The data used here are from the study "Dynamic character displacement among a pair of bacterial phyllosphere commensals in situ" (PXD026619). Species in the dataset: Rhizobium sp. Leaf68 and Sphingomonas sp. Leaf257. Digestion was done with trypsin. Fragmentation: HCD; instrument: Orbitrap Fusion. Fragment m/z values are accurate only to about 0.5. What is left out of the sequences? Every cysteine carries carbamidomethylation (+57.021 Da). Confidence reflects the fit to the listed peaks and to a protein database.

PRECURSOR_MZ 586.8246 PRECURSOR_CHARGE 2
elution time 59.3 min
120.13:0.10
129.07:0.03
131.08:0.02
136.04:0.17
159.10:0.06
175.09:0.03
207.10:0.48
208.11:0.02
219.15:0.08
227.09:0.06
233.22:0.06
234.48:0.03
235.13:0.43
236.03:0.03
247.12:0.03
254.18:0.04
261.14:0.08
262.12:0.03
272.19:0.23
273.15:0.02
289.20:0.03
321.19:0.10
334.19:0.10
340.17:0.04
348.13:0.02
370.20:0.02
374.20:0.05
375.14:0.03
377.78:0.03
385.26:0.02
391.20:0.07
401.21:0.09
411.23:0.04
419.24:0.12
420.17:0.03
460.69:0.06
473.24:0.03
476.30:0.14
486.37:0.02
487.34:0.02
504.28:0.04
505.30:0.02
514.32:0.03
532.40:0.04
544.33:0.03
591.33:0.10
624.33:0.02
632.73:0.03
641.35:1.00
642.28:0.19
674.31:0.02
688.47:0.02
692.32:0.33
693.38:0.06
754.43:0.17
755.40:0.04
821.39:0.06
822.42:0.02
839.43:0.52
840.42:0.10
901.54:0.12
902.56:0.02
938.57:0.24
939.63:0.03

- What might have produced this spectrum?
  SALFLPASNPR
Estimated confidence: almost certain

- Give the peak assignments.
  120.13 imm(F), 131.08 a2, 159.10 b2, 175.09 y1, 272.19 y2 or b3, 321.19 y6²⁺, 377.78 y7²⁺, 391.20 a4, 401.21 b4-H2O, 419.24 b4, 420.17 b4 isotope, 473.24 y4, 514.32 b5-H2O, 532.40 b5, 544.33 y5, 624.33 y6-NH3, 641.35 y6, 642.28 y6 isotope, 754.43 y7, 755.40 y7 isotope, 901.54 y8 or b9